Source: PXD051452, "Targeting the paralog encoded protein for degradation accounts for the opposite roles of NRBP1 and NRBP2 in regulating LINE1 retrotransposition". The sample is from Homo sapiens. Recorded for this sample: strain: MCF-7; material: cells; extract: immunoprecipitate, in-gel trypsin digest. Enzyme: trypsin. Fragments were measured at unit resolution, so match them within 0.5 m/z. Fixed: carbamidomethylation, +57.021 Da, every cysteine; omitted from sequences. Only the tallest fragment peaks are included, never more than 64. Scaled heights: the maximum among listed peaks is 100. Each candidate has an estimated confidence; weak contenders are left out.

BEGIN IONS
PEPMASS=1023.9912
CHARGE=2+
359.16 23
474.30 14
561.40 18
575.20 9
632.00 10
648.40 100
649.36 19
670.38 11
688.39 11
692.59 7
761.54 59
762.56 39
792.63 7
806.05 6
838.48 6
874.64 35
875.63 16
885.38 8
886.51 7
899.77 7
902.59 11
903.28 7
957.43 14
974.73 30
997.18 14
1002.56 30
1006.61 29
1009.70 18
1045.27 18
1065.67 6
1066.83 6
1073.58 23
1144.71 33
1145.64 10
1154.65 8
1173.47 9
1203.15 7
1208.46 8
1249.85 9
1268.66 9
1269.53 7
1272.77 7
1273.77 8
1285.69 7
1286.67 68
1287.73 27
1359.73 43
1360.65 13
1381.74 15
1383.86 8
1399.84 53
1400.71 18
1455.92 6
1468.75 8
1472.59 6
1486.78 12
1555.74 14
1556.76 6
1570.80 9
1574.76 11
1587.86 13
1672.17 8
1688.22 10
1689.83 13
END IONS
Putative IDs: {"[Acetyl]-AM[Oxidation]QADISQAAQILSSDPSR": "weak, 60%"}
Observed mass: 2045.968 Da
Identified fragments: 359.16 = y3+, 474.30 = y4+, 561.40 = y5+, 575.20 = b5+, 648.40 = y6+, 649.36 = y6+ isotope, 670.38 = b6-H2O+, 688.39 = b6+, 761.54 = y7+, 874.64 = y8+, 875.63 = y8+ isotope, 885.38 = b8-H2O+, 903.28 = b8+, 957.43 = b9-NH3+, 974.73 = b9+, 1002.56 = y9+, 1073.58 = y10+, 1144.71 = y11+, 1145.64 = y11+ isotope, 1173.47 = b11+, 1268.66 = b12-H2O+, 1272.77 = y12+, 1286.67 = b12+, 1287.73 = b12+ isotope, 1359.73 = y13+, 1360.65 = y13+ isotope, 1381.74 = b13-H2O+, 1399.84 = b13+, 1400.71 = b13+ isotope, 1455.92 = y14-NH3+, 1468.75 = b14-H2O+, 1486.78 = b14+, 1555.74 = b15-H2O+, 1570.80 = y15-NH3+, 1587.86 = y15+